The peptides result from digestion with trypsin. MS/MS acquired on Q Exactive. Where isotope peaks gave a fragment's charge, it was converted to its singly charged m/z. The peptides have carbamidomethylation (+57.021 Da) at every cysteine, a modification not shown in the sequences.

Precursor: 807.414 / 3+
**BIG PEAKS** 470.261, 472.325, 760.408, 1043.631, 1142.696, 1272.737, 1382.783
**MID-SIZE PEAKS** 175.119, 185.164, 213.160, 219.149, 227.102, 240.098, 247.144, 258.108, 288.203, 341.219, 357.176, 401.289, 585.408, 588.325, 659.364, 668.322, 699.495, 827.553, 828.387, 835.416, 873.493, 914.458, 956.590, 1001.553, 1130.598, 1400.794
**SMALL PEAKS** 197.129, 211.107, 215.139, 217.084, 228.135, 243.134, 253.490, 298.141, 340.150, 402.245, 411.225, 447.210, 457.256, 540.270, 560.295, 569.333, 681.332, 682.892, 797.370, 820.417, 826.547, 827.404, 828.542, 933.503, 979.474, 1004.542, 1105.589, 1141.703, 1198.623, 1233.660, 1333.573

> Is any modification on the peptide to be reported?
The answer is no.

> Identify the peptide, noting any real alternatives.
FVMSINSTPEALEQLTAWNLR
Confidence in the match: 0.99

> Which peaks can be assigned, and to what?
175.119	y1
219.149	a2
247.144	b2
288.203	y2
298.141	PEA internal
402.245	y3
411.225	PEAL internal
447.210	b4-H2O
540.270	PEALE internal
560.295	b5-H2O
588.325	y4
659.364	y5
668.322	PEALEQ internal
760.408	y6
873.493	y7
1001.553	y8
1130.598	y9

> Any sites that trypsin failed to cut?
There are none.

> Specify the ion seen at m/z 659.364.
The peak at m/z 659.364 comes from y5, that is, the last 5 residues (AWNLR), charge 1+.

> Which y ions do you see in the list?
y1, y2, y3, y4, y5, y6, y7, y8 and y9.